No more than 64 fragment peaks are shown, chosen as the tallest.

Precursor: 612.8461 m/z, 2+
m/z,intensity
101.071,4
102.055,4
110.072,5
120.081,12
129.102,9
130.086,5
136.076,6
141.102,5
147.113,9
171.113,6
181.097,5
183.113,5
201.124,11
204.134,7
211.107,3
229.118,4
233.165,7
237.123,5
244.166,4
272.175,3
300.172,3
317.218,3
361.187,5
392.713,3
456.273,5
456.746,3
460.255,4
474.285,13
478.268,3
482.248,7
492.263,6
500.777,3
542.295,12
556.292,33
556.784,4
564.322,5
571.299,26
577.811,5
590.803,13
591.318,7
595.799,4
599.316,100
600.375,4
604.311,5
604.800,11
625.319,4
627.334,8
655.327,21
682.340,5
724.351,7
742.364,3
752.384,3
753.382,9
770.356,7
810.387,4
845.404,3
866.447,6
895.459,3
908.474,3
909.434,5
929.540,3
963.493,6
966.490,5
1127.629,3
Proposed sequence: PPTTVEPVSLGK
Reliability: strong, 85%
Runners-up: another sequence or form (very weak, 15%)
Theoretical neutral mass: 1223.6762 Da | Matched intensity: 12% | Bond coverage: 5 of 11 | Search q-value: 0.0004 | Taxon: Mus musculus | Neutral mass: 1223.678 Da | Specificity: one end was not made by the enzyme
Ions assigned:
- y_1+, 147.113
- y_2+, 204.134
- y_3+, 317.218
- y_6+, 600.375
- y_11+, 1127.629
- y_11++, 564.322
- b_6+, 625.319
- b_9+, 908.474
- y_1-H2O+, 129.102
- y_1-NH3+, 130.086
- b_5-H2O+, 478.268
- Imm-E, 102.055

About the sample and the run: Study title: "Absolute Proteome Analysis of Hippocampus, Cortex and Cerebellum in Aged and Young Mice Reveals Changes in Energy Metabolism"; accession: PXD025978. Organism: Mus musculus. Digested with trypsin. Fragmentation was carried out by HCD, with Q Exactive HF as the instrument.